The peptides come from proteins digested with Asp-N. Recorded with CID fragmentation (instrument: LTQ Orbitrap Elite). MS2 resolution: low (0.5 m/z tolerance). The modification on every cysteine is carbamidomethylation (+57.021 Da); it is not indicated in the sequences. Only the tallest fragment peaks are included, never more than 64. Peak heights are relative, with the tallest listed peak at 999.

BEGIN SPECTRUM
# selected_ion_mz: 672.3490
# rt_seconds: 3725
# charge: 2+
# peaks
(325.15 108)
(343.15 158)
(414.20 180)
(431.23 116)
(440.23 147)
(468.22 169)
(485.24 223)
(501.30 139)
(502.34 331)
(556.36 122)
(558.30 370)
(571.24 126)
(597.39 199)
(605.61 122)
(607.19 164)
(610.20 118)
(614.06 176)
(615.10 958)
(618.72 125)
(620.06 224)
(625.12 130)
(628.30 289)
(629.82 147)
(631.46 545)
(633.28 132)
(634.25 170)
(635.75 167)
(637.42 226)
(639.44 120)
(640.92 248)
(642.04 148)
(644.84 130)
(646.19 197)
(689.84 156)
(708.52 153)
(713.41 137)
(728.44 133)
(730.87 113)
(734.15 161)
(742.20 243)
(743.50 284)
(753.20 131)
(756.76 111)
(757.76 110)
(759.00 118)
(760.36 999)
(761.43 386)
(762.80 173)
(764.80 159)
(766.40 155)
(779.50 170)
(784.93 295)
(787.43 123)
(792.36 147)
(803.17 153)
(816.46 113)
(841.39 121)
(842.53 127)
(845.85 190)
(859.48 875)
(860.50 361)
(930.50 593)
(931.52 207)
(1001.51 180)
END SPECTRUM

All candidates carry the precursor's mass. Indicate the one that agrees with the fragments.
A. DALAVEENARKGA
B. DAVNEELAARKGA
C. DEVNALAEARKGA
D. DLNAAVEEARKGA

The answer is DLNAAVEEARKGA, option D.

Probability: 99%
Peak identities: 431.23 -> y4+, 502.34 -> y5+, 631.46 -> y6+, 760.36 -> y7+, 859.48 -> y8+, 930.50 -> y9+, 1001.51 -> y10+, 501.30 -> y10++, 558.30 -> y11++, 615.10 -> y12++, 343.15 -> b3+, 414.20 -> b4+, 485.24 -> b5+, 713.41 -> b7+, 325.15 -> b3-H2O+, 468.22 -> b5-NH3+, 761.43 -> y7+ 13C, 860.50 -> y8+ 13C, 931.52 -> y9+ 13C